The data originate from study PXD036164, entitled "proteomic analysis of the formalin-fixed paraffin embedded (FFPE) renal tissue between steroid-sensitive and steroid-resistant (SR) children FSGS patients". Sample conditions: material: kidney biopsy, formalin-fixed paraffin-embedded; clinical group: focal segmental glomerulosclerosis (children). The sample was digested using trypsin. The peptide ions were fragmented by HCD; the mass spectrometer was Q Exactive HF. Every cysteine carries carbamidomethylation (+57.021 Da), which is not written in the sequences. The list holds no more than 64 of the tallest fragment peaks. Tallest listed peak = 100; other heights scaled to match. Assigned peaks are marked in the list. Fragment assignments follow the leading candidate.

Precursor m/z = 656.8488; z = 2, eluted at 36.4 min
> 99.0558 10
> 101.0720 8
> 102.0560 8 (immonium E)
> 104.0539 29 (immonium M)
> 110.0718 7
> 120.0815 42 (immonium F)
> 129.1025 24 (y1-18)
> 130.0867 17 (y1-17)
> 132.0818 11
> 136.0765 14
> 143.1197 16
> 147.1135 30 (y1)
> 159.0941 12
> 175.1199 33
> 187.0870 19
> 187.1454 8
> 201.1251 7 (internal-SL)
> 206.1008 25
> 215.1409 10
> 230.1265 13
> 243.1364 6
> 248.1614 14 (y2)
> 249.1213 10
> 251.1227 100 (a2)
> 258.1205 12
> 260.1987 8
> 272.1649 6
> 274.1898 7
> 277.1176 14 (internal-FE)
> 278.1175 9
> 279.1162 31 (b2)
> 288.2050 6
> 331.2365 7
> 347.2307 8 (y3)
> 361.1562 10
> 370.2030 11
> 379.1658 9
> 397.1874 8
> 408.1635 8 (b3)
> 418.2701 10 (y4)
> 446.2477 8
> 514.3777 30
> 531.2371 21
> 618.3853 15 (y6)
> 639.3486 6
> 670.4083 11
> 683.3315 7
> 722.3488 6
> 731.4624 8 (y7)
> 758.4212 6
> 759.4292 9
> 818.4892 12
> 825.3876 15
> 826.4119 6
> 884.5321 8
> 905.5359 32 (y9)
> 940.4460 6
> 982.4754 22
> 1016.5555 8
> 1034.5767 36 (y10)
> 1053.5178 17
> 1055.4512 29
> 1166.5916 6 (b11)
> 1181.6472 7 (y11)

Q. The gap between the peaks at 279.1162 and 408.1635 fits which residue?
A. A difference of 129.0473 is observed; it matches glutamate (E), residue mass 129.0426.

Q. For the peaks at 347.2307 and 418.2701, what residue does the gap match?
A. That is a gap of 71.0394, so it matches alanine (A) (residue mass 71.0371).

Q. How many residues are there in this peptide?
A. 12 residues in total.

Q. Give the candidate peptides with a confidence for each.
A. MFESSLSLAVTK
Certainty: very strong, 99%

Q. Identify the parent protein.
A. Homogentisate 1,2-dioxygenase (HGD, Q93099), residues 399 to 410.

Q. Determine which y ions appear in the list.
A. y1, y2, y3, y4, y6, y7, y9, y10 and y11.

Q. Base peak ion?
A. m/z 251.1227 is due to a2, that is, the first 2 residues (MF), charge 1+, minus CO.

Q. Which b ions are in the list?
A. b2, b3 and b11.